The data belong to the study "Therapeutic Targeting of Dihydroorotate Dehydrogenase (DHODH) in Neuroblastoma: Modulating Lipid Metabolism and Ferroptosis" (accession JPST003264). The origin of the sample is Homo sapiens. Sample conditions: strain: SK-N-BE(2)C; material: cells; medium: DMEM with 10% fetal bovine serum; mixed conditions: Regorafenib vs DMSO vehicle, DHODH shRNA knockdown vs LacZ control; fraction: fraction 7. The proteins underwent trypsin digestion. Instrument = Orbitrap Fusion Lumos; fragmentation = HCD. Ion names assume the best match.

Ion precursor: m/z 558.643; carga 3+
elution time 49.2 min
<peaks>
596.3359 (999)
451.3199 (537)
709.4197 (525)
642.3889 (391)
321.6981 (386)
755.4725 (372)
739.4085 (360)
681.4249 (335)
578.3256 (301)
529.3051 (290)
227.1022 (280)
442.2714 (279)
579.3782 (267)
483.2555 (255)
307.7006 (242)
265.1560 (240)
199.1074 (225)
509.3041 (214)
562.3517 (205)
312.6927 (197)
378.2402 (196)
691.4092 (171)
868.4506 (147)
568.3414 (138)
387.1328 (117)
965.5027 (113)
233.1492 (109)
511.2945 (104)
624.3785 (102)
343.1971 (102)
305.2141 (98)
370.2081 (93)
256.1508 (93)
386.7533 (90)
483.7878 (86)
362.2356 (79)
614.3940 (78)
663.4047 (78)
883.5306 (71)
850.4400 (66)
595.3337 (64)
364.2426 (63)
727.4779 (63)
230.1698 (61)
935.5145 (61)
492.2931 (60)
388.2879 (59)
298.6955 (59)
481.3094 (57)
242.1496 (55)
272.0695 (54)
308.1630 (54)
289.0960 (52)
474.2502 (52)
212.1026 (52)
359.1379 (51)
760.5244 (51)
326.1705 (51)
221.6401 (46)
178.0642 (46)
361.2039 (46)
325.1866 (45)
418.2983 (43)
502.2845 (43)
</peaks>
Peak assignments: 199.1074 = internal PE-CO, 227.1022 = internal PE, 289.0960 = internal C[+57.0215]Q, 305.2141 = whole tag, 362.2356 = b1, 370.2081 = y3²⁺, 387.1328 = internal PEC[+57.0215], 451.3199 = y1, 474.2502 = y5-H2O²⁺, 481.3094 = a2, 483.2555 = y5²⁺, 509.3041 = b2, 562.3517 = y2-NH3, 568.3414 = a3, 578.3256 = b3-H2O, 579.3782 = y2, 596.3359 = b3, 681.4249 = a4, 691.4092 = b4-H2O, 709.4197 = b4, 739.4085 = y3, 850.4400 = y4-H2O, 868.4506 = y4, 935.5145 = b6, 965.5027 = y5
Ranked matches:
1. [+304.2071]-GFSIPEC[+57.0215]QK[+304.2071] 99%
Modified residues: a TMTpro tag on the N-terminus, carbamidomethylation on C7 and a TMTpro tag on K9
Matched intensity: 56%
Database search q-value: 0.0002